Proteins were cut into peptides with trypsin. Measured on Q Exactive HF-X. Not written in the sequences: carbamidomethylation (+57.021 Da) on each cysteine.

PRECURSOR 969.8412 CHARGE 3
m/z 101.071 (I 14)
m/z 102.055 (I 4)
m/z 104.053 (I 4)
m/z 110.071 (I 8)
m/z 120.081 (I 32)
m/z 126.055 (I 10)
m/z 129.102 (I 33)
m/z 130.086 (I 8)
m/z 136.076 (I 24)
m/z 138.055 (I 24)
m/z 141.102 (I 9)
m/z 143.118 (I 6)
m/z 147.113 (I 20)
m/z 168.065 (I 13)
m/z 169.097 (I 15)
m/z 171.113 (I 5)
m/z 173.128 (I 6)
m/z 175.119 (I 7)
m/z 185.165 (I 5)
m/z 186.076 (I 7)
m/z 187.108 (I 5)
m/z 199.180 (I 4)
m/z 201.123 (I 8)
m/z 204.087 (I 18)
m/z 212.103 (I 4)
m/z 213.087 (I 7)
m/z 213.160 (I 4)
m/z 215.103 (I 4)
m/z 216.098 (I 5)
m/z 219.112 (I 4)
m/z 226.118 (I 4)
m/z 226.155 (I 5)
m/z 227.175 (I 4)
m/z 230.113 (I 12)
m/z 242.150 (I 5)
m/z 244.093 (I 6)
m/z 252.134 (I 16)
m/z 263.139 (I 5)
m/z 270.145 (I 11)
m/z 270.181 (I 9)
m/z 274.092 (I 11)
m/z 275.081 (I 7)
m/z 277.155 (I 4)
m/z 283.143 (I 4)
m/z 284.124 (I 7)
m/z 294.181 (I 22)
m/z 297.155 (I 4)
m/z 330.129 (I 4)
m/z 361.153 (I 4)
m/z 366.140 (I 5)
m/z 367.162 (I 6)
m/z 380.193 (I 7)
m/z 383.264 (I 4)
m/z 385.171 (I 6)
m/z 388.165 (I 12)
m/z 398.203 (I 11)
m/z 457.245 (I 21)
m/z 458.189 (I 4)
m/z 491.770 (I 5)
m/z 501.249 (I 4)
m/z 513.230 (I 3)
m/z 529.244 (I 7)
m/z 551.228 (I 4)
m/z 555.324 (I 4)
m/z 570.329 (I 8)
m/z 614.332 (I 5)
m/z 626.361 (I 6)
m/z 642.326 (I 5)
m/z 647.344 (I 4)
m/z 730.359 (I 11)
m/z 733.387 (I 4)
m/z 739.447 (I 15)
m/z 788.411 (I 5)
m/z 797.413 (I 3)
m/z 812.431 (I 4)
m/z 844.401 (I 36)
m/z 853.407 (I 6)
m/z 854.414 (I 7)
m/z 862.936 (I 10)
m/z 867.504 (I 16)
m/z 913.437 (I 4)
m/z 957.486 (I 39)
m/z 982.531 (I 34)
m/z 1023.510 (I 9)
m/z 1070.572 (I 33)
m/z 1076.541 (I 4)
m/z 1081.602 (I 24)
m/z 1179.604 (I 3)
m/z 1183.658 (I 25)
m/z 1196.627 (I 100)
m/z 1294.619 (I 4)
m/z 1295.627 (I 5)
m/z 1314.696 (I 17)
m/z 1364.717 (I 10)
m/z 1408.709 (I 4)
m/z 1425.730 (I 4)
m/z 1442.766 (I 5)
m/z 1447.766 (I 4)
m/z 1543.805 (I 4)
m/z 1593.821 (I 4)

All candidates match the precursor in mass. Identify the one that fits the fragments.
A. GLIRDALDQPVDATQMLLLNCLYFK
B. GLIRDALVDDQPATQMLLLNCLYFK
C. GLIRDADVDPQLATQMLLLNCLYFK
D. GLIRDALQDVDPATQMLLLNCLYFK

Option D. b and y ions matched in the spectrum: 25 for A, 24 for B, 22 for C and 27 for D.

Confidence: 99%
Explained peaks:
ion	m/z
imm(Q)	101.071
imm(M)	104.053
imm(F)	120.081
y1-H2O	129.102
y1-NH3	130.086
imm(Y)	136.076
internal-PA-CO	141.102
a2	143.118
y1	147.113
internal-PA	169.097
b2	171.113
internal-DV-CO	187.108
internal-LI-CO	199.180
internal-TQ-H2O	212.103
internal-DP	213.087
internal-DV	215.103
internal-QD-CO	216.098
internal-LI	227.175
internal-TQ	230.113
internal-LQ	242.150
internal-QD	244.093
internal-PAT-H2O	252.134
internal-PAT	270.145
internal-NC	275.081
y2-NH3	277.155
internal-DPA	284.124
y2	294.181
internal-DVD	330.129
internal-TQM	361.153
internal-DPAT	385.171
internal-LNC	388.165
internal-PATQ	398.203
y3	457.245
internal-QDVD	458.189
b9(2+)	491.770
internal-LLNC	501.249
internal-PATQM	529.244
internal-NCLY	551.228
b5	555.324
y4	570.329
b6	626.361
internal-PATQML	642.326
b12(2+)	647.344
y5	730.359
b14(2+)	733.387
b7	739.447
b15-H2O(2+)	788.411
b15(2+)	797.413
y6	844.401
b16(2+)	862.936
b8	867.504
y7	957.486
b9	982.531
y8	1070.572
b10	1081.602
b11-NH3	1179.604
y9	1183.658
b11	1196.627
y10	1314.696
b13	1364.717
y11	1442.766
b14-H2O	1447.766
y12	1543.805
b15	1593.821